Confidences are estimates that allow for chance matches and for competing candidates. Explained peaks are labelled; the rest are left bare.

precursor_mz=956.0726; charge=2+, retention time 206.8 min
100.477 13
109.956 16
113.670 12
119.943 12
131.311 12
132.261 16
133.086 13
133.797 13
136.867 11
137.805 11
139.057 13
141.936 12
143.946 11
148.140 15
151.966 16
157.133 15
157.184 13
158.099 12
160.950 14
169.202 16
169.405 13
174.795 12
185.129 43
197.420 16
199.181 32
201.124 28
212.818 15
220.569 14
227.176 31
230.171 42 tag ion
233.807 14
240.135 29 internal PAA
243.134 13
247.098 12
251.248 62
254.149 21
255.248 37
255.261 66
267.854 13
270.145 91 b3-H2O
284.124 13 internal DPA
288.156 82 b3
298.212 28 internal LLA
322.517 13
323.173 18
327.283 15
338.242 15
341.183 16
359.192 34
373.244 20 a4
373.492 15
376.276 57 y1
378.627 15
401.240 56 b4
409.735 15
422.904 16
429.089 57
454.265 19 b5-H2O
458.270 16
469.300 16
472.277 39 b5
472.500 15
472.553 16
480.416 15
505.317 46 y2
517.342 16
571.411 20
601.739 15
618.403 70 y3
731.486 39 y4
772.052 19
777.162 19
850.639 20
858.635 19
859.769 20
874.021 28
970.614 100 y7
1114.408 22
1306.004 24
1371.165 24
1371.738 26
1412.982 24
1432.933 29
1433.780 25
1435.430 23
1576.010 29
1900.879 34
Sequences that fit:
1. SSLLAILQDPAALLEK[TMT6plex] (confidence 0.99)
Mods: a TMT 6/10/11-plex tag on K16; Elemental formula: C84[13C]4H152N19[15N]O26; Calculated mass: 1910.1291 Da; Observed mass: 1910.131 Da; Stretches of unproven order: S1-L3, I6-D9, P10-A12

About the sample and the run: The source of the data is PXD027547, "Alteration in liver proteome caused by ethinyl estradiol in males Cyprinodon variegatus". The specimen is from Cyprinodon variegatus. Recorded for this sample: run type: fraction series; material: liver; sex: male; TMT mix: 5 ethinyl estradiol 100 ng/L pools and 5 solvent control (DMSO) pools; time: 7 days exposure. Proteolysis: trypsin. Instrument used: LTQ Orbitrap Elite.